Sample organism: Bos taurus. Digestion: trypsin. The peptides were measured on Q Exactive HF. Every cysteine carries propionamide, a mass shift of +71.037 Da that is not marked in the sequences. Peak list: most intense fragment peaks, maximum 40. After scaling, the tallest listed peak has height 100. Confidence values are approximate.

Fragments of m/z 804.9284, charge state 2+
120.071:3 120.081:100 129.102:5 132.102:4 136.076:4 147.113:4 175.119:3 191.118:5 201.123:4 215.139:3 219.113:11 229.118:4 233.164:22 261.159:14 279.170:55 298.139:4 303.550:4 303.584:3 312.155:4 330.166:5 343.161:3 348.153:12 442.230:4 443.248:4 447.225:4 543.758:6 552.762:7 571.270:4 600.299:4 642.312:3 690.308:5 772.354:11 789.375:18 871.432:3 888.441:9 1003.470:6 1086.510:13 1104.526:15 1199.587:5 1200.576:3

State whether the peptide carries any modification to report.
Nope.

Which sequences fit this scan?
FAEVENVVDTILFL [near certain, 99%]

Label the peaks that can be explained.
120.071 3 n/a
120.081 100 F immonium
129.102 5 n/a
132.102 4 y1
136.076 4 n/a
147.113 4 n/a
175.119 3 n/a
191.118 5 a2
201.123 4 internal EV-CO
215.139 3 internal TI
219.113 11 b2
229.118 4 internal EV
233.164 22 n/a
261.159 14 y2-H2O
279.170 55 y2
298.139 4 n/a
303.550 4 n/a
303.584 3 n/a
312.155 4 internal DTI-H2O
330.166 5 internal DTI
343.161 3 internal VEN
348.153 12 b3
442.230 4 internal VENV
443.248 4 internal DTIL
447.225 4 b4
543.758 6 n/a
552.762 7 n/a
571.270 4 n/a
600.299 4 n/a
642.312 3 n/a
690.308 5 b6
772.354 11 b7-NH3
789.375 18 b7
871.432 3 n/a
888.441 9 b8
1003.470 6 b9
1086.510 13 b10-H2O
1104.526 15 b10
1199.587 5 b11-H2O
1200.576 3 b11-NH3

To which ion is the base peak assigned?
Identity of m/z 120.081: F immonium - the immonium ion of phenylalanine.